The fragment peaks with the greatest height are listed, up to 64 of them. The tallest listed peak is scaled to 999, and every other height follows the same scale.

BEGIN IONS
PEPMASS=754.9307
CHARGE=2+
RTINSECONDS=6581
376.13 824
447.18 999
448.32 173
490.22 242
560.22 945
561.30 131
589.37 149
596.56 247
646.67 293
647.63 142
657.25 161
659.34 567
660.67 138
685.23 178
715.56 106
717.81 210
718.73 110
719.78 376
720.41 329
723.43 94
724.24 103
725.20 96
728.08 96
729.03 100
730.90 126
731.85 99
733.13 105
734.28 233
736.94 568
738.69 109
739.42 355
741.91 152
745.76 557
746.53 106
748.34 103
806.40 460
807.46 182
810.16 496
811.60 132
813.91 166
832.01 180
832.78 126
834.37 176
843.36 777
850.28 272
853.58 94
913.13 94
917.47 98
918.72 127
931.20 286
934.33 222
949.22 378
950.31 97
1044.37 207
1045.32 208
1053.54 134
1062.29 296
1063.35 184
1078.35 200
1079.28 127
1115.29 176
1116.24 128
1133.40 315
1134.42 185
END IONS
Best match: SETLGSQFVLAK(+229.16) (prob. 99%)
Modifications: a TMT 6/10/11-plex tag on K12
Theoretical neutral mass: 1507.8449 Da
Precursor mass error: +1.3 ppm
Bonds covered: 7 of 11
Protein's organism: Mus musculus
Order not fixed by the main ion series: S1-L4, G5-S6
Peak identities: y(2)+ = 447.18, y(3)+ = 560.22, y(1)+ = 376.13, y(4)+ = 659.34, parent-H2O++ = 745.76, y(5)+ = 806.40, b(9)+ = 949.22, b(11)+ = 1133.40, b(8)+ = 850.28, y(6)+ = 934.33, b(10)-NH3+ = 1045.32, b(10)-H2O+ = 1044.37, y(8)+ = 1078.35, b(11)+ M+1 = 1134.42, y(5)+ M+1 = 807.46, b(7)-H2O+ = 685.23, y(2)+ M+1 = 448.32, y(3)+ M+1 = 561.30, y(8)+ M+1 = 1079.28, b(9)+ M+1 = 950.31

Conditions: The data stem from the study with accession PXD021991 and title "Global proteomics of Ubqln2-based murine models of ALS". The study's record names Homo sapiens and Mus musculus. Recorded for this sample: material: hippocampus; tmt channels: Ubqln2 knockout and wild type littermates mixed; method: TMT10-plex SPS-MS3, Orbitrap Fusion; fraction: 5. Enzymatic digestion was performed using trypsin. Fragmentation | CID. Fragment masses are of low resolution, good to about 0.5 m/z.